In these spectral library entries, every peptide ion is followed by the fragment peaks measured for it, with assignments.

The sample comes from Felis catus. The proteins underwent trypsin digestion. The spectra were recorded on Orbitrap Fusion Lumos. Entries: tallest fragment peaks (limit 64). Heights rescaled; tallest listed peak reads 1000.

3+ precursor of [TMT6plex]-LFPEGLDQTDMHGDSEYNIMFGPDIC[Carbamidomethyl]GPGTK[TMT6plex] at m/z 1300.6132
-----
490.322 -> 1000 "b_2+"
688.419 -> 902 "y_5+"
230.170 -> 823 "tag ion"
343.254 -> 772 "b_1+"
1140.509 -> 721 "b_18++ M+1"
631.397 -> 580 "y_4+"
848.449 -> 544 "y_6+"
1230.635 -> 487
315.259 -> 454 "a_1+"
1345.679 -> 393 "b_10+"
893.920 -> 392 "b_14++ M+1"
1140.007 -> 359 "b_18++"
376.275 -> 343 "y_1+"
1001.547 -> 318 "b_7+"
961.532 -> 303 "y_7+"
1173.610 -> 303 "y_9+"
110.071 -> 301 "immonium H"
1001.955 -> 291 "b_16++ M+1"
893.417 -> 287 "b_14++"
716.419 -> 261 "b_4+"
1508.742 -> 221 "y_12+"
1377.698 -> 206 "y_11+"
462.328 -> 198 "a_2+"
807.892 -> 193
835.906 -> 190 "b_13++"
1082.984 -> 186 "b_17++"
1477.724 -> 174 "b_11+ M+1"
1476.722 -> 170 "b_11+"
477.323 -> 163 "y_2+"
992.954 -> 158 "b_16-H2O++ M+1"
1001.455 -> 158 "b_16++"
1126.513 -> 157
886.520 -> 155 "b_6+"
1131.503 -> 153 "b_18-NH3++"
1196.549 -> 152 "b_19++"
1262.570 -> 144
937.439 -> 134 "b_15++ M+1"
1117.997 -> 128
987.960 -> 122
1069.489 -> 121
773.434 -> 117 "b_5+"
807.394 -> 94 "b_12++"
1129.608 -> 92 "b_8+"
1126.001 -> 91
936.929 -> 88 "b_15++"
534.347 -> 88 "y_3+"
1182.561 -> 86
992.448 -> 82 "b_16-H2O++"
1188.045 -> 81 "b_19-NH3++"
270.107 -> 80 "int. GPD"
1068.985 -> 77
213.086 -> 76 "int. PD"
927.923 -> 75 "b_15-H2O++"
310.115 -> 73 "int. HGD"
793.900 -> 73
1174.039 -> 67
803.292 -> 66
512.234 -> 61 "int. PEGLD"
355.197 -> 59
641.275 -> 59
1102.601 -> 58
345.140 -> 56 "int. DQT"
657.231 -> 56
757.440 -> 56
-----
Match probability: 0.99

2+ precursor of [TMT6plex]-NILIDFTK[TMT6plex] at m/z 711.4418
-----
230.169 -> 1000 "tag ion"
624.391 -> 782 "y_3+"
570.380 -> 768 "b_3+"
798.490 -> 700 "b_5+"
344.212 -> 698 "b_1+"
376.275 -> 632 "y_1+"
457.296 -> 631 "b_2+"
965.583 -> 564 "y_6+"
739.417 -> 542 "y_4+"
852.500 -> 472 "y_5+"
383.705 -> 441
1267.755 -> 407
1265.751 -> 381
1263.748 -> 363
429.301 -> 339 "a_2+"
683.463 -> 318 "b_4+"
766.402 -> 283
762.404 -> 268
761.401 -> 266
477.323 -> 256 "y_2+"
875.487 -> 235
702.930 -> 235 "p-NH3++"
120.080 -> 225 "immonium F"
1078.667 -> 202 "y_7+"
874.485 -> 171
178.236 -> 169
505.318 -> 162
326.683 -> 158
1192.709 -> 154
847.491 -> 146
945.557 -> 138 "b_6+"
608.331 -> 137
426.249 -> 134
316.218 -> 132 "a_1+"
652.360 -> 130
474.759 -> 130
110.071 -> 128
440.247 -> 127
136.075 -> 127
424.250 -> 118
748.400 -> 116
634.358 -> 115
483.763 -> 114
1046.606 -> 113 "b_7+"
104.052 -> 110
607.329 -> 106
506.280 -> 100
879.483 -> 96
702.432 -> 95 "p-H2O++"
846.489 -> 95
466.244 -> 94
870.115 -> 94
671.460 -> 92
542.384 -> 91 "a_3+"
850.453 -> 89
689.428 -> 88
851.488 -> 88
1006.528 -> 87
248.180 -> 86
1247.736 -> 85
1080.648 -> 80
948.503 -> 78
1195.586 -> 77
345.195 -> 73
-----
Match probability: 0.99

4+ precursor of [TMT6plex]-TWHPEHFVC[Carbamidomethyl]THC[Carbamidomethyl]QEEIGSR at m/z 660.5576
-----
654.358 -> 1000 "b_3+"
110.071 -> 797 "immonium H"
978.434 -> 708 "y_8+"
313.685 -> 549
517.298 -> 450 "b_2+"
626.363 -> 400 "a_3+"
582.795 -> 374 "b_7++"
811.857 -> 339 "y_13++"
690.343 -> 332 "y_6+"
509.260 -> 332 "b_6++"
818.404 -> 309 "y_7+"
331.218 -> 250 "b_1+"
880.453 -> 250 "b_5+"
432.257 -> 232 "y_4+"
495.263 -> 232
440.730 -> 225 "b_5++"
561.300 -> 209 "y_5+"
1115.495 -> 205 "y_9+"
738.324 -> 197 "y_12++"
632.329 -> 195 "b_8++"
568.797 -> 181
230.170 -> 180 "tag ion"
688.789 -> 179 "y_11++"
628.864 -> 178
327.681 -> 177 "b_3++"
426.733 -> 161
662.627 -> 155 "y_16+++"
319.173 -> 152 "y_3+"
545.269 -> 145
558.249 -> 145 "y_9++"
285.135 -> 143 "int. HF"
257.140 -> 141 "int. HF-CO"
753.864 -> 139 "b_10-H2O++"
880.382 -> 135 "y_14++"
175.119 -> 132 "y_1+"
587.263 -> 130 "y_14+++"
1376.568 -> 129 "y_11+"
1163.643 -> 121
364.162 -> 118 "int. HPE"
650.624 -> 117 "b_13+++"
227.102 -> 114 "int. PE"
801.375 -> 106 "y_7-NH3+"
199.107 -> 102 "int. PE-CO"
800.398 -> 102 "y_7-H2O+"
993.433 -> 100 "y_16++"
489.304 -> 100 "a_2+"
133.043 -> 98 "immonium C(cam)"
1216.546 -> 96 "y_10+"
1162.646 -> 91
944.907 -> 90 "y_15++"
961.405 -> 86 "y_8-NH3+"
473.329 -> 83
736.661 -> 80 "b_15+++"
222.102 -> 79
376.275 -> 78
935.907 -> 76 "y_15-H2O++"
1165.647 -> 76
302.146 -> 74 "y_3-NH3+"
598.611 -> 72
698.350 -> 71
267.108 -> 70 "int. EH"
871.382 -> 69 "y_14-H2O++"
120.081 -> 68 "immonium F"
645.278 -> 66
-----
Match probability: 0.99